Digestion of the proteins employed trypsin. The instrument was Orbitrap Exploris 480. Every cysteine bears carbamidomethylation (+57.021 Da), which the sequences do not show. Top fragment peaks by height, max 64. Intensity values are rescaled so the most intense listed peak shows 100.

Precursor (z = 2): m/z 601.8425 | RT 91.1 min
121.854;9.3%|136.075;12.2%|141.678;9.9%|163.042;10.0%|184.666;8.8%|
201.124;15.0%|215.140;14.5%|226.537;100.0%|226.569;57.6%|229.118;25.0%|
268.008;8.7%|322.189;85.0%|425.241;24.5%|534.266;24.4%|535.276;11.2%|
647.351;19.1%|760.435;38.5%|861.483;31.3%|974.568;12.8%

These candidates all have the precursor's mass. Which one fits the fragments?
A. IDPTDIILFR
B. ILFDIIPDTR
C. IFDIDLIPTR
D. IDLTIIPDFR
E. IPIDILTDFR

The answer is IDLTIIPDFR, option D. Match counts for b and y ions: 3 for A, 0 for B, 0 for C, 7 for D and 1 for E.

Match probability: 99%
Matched peaks: 322.189 = y2, 534.266 = y4, 647.351 = y5, 760.435 = y6, 861.483 = y7, 974.568 = y8, 229.118 = b2, 425.241 = b4-H2O, 201.124 = a2, 215.140 = internal LT